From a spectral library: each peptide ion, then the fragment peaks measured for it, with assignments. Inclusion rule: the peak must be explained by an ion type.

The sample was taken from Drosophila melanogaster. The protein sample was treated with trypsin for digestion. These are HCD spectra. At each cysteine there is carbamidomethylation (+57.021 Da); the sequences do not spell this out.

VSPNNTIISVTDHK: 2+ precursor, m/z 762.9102
110.072	251	immonium H
129.103	263	y1-H2O
130.087	182	y1-NH3
147.113	254	y1
159.113	138	a2
184.109	103	PN-CO internal
187.108	173	b2
212.104	518	PN internal
266.162	187	y2-H2O
284.173	622	y2
326.147	288	PNN internal
399.199	103	y3
427.195	257	PNNT internal
500.250	304	y4
540.281	181	PNNTI internal
599.314	181	y5
653.368	92	PNNTII internal
660.852	94	y12-H2O++
661.348	189	y12-NH3++
668.337	133	y6-H2O
669.858	395	y12++
686.350	569	y6
713.374	131	y13++
781.427	141	y7-H2O
799.434	999	y7
912.519	577	y8
1013.566	341	y9
1110.591	75	y10-NH3
1127.616	282	y10
1241.647	198	b12
1338.704	122	y12
1339.706	137	y12 isotope
P(correct): 99%

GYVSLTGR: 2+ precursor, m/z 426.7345
136.076	438	immonium Y
158.093	46	y1-NH3
173.129	102	SL-CO internal
175.120	337	y1
187.109	47	VS internal
193.098	787	a2
197.129	247	LT-H2O internal
201.125	107	SL internal
215.140	39	LT internal
221.093	359	b2
232.141	41	y2
316.162	54	y3-NH3
333.189	157	y3
446.274	197	y4
515.296	39	y5-H2O
533.307	999	y5
614.365	49	y6-H2O
632.376	526	y6
P(correct): 99%

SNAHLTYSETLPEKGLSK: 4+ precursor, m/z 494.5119
102.056	131	immonium E
110.072	184	immonium H
129.103	599	y1-H2O
130.087	201	y1-NH3
136.076	888	immonium Y
147.113	355	y1
202.083	100	b2
234.146	99	y2
300.120	105	SET-H2O internal
318.130	117	SET internal
355.199	57	PEK internal
379.725	211	y7++
404.252	120	y4
410.179	57	b4
523.265	72	b5
525.305	72	PEKGL internal
532.347	90	y5
594.831	57	y11++
595.334	59	y11++ isotope
606.302	106	b6-H2O
612.337	75	PEKGLS internal
624.312	135	b6
661.390	67	y6
740.434	90	y7-H2O
758.444	999	y7
871.531	71	y8
P(correct): 99%

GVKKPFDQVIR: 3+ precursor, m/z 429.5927
101.072	26	immonium Q
101.108	20	immonium K
120.081	74	immonium F
129.103	999	a2
157.098	74	b2
158.093	27	y1-NH3
175.120	153	y1
257.198	58	a3
271.177	27	y2-NH3
288.204	111	y2
360.157	23	PFD internal
387.273	132	y3
437.744	54	y7++
498.305	87	y4-NH3
501.322	31	KKPF internal
501.792	59	y8++
515.334	169	y4
565.840	45	y9++
630.361	108	y5
777.429	63	y6
857.460	30	y7-NH3
874.482	408	y7
P(correct): 99%